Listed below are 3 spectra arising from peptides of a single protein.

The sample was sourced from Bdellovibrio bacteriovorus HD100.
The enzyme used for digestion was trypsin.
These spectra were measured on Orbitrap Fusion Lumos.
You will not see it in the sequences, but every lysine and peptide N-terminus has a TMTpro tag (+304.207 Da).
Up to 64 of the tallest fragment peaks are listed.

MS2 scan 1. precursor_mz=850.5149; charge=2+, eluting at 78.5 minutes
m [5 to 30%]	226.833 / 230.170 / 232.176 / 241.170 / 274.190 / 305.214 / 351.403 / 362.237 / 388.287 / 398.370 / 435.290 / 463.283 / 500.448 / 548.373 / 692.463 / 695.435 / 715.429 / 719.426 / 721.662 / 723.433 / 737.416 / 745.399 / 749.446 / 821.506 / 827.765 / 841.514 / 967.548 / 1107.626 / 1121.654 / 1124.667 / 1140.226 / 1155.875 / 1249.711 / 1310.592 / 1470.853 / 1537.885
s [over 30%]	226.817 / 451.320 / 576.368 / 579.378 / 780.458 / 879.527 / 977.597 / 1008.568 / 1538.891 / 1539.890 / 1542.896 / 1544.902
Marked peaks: 451.320 is y1; 579.378 is y2; 692.463 is y3; 821.506 is y4; 977.597 is y6; 1124.667 is y7; 362.237 is b1; 463.283 is b2; 576.368 is b3; 723.433 is b4; 780.458 is b5; 879.527 is b6; 1008.568 is b7; 1121.654 is b8; 1249.711 is b9; 435.290 is a2; 548.373 is a3; 841.514 is parent-H2O^2; 305.214 is intact tag
Possible peptides:
1) GTIFGVEIQK (99%)

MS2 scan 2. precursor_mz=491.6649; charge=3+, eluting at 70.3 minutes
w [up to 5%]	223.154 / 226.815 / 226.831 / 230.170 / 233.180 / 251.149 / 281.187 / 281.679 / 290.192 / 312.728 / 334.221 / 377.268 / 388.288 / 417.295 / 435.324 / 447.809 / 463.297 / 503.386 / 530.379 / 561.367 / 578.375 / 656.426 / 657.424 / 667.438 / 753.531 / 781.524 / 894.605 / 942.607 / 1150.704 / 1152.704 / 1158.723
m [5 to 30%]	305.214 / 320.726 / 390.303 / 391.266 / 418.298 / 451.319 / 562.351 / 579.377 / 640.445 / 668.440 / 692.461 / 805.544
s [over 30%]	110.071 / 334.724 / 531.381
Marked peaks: 451.319 is y1; 579.377 is y2; 290.192 is y2^2; 692.461 is y3; 805.544 is y4; 942.607 is y5; 418.298 is b1; 531.381 is b2; 668.440 is b3; 334.724 is b3^2; 781.524 is b4; 391.266 is b4^2; 894.605 is b5; 447.809 is b5^2; 561.367 is y2-H2O; 562.351 is y2-NH3; 281.679 is y2-NH3^2; 463.297 is y5-NH3^2; 390.303 is a1; 503.386 is a2; 640.445 is a3; 753.531 is a4; 223.154 is internal LH-CO; 251.149 is internal LH; 110.071 is imm. H; 305.214 is intact tag
Possible peptides:
1) LLHIIQK (99%)

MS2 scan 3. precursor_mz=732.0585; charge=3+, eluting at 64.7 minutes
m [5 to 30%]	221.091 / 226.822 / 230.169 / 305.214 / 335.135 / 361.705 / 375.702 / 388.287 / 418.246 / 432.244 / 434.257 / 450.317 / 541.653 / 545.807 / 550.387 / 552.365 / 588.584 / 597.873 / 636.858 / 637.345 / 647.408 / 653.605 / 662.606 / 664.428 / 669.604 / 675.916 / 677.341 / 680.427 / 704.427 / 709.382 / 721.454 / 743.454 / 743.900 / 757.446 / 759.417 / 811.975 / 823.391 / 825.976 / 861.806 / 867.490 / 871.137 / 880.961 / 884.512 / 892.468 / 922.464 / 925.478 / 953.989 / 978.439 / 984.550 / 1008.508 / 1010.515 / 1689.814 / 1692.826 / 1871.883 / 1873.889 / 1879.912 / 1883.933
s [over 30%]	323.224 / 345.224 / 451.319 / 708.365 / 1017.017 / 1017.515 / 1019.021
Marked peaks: 345.224 is y3; 708.365 is y6; 823.391 is y7; 922.464 is y8; 759.417 is y10^2; 880.961 is y13^2; 434.257 is b1; 677.341 is b4; 636.858 is b6^2; 743.900 is b8^2; 925.478 is b11^2; 953.989 is b12^2; 1010.515 is b13^2; 647.408 is internal KVD; 305.214 is intact tag
Possible peptides:
1) EGADYKVDFTDGIR (99%)

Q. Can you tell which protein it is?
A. Pmm protein (pmm, Q6MRQ8).

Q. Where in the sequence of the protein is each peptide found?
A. GTIFGVEIQK (120-129), LLHIIQK (130-136), EGADYKVDFTDGIR (396-409).

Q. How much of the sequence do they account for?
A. 7% (31 of 455 residues).